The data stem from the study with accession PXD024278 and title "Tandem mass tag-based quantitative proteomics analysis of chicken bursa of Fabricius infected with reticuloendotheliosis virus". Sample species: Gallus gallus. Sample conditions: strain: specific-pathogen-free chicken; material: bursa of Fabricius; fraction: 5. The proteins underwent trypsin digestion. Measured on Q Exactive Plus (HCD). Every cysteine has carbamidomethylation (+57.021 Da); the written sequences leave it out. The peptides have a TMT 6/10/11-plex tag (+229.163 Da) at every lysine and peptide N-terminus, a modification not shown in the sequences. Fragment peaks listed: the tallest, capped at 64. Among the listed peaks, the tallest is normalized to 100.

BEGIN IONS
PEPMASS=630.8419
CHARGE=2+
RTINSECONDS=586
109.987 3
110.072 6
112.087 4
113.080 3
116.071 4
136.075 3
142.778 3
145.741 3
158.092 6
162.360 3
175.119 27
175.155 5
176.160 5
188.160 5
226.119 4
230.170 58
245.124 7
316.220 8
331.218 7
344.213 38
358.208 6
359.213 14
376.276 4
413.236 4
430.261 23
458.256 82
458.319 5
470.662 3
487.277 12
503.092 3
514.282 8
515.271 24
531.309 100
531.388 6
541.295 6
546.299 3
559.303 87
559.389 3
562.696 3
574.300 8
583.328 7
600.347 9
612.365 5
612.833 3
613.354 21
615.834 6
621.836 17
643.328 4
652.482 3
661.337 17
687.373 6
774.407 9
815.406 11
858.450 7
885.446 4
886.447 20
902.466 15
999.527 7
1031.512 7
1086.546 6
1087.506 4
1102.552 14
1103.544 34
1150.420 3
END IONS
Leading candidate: EQSSPGALSR
Chance of being right: 0.99
Modifications: only the fixed ones
Molecular formula: C49[13C]4H90N15[15N]O19
Calculated monoisotopic mass: 1259.6673 Da
Explained intensity: 35%
Backbone bonds with an ion: 8 of 9
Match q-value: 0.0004
Organism: Gallus gallus
Measured neutral mass: 1259.669 Da
Fragment ions: {"imm. R-NH3": 112.087, "y1-NH3": 158.092, "y1": 175.119, "int(PGA)": 226.119, "cleaved tag": 230.170, "y2-NH3": 245.124, "a1": 331.218, "y3-NH3": 358.208, "b1": 359.213, "b2": 487.277, "a3": 546.299, "b3": 574.300, "y6-NH3": 583.328, "y6": 600.347, "prec-H2O++": 621.836, "b4-H2O": 643.328, "b4": 661.337, "y7": 687.373, "y8": 774.407, "b6": 815.406, "a7": 858.450, "y9-NH3": 885.446, "b7": 886.447, "y9": 902.466, "b8": 999.527, "b9": 1086.546}